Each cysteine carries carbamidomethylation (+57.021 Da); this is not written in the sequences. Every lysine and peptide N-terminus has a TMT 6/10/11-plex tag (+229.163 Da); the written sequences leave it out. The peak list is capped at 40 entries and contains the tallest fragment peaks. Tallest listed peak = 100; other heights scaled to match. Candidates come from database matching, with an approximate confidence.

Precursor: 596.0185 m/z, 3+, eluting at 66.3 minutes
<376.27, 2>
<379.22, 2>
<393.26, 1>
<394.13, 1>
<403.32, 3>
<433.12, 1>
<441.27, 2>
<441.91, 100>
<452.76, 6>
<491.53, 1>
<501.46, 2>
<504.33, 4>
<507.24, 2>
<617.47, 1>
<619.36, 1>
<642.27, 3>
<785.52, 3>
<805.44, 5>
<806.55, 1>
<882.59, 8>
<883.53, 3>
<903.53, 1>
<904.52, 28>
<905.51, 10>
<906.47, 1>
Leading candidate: QGGFWVPPALQK
Chance of being right: 0.99
Elemental formula: C80[13C]8H134N18[15N]2O19 | Precursor mass error: -0.4 ppm | Explained intensity: 91% | Cleavages seen: 6 of 11 | Taxon: Pelagomonas calceolata | Precursor neutral mass: 1785.034 Da | Order not shown by the fragments: Q1-F4, P8-L10
Annotated peaks: 376.27 y(1), 403.32 b(5)^2+, 441.91 y(6)^2+, 452.76 b(6)^2+, 501.46 b(7)^2+, 504.33 y(2), 619.36 b(4), 785.52 y(5), 805.44 b(5), 806.55 b(5) iso1, 882.59 y(6), 883.53 y(6) iso1, 904.52 b(6), 905.51 b(6) iso1

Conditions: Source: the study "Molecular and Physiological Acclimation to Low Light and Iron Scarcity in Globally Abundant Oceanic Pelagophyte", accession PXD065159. The sample was taken from Pelagomonas calceolata. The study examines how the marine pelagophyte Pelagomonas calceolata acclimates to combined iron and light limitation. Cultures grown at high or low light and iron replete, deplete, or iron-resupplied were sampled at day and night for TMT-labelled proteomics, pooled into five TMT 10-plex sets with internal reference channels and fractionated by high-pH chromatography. Sample details: strain: CCMP1756; material: cells; medium: Aquil synthetic seawater; mixed conditions: iron replete, deplete and resupply at high and low light, day and night, plus pooled reference; fraction: 10. The proteins had been digested by trypsin. Note that the data were acquired on LTQ Orbitrap Velos with CID fragmentation. MS2 resolution: low (0.5 m/z tolerance).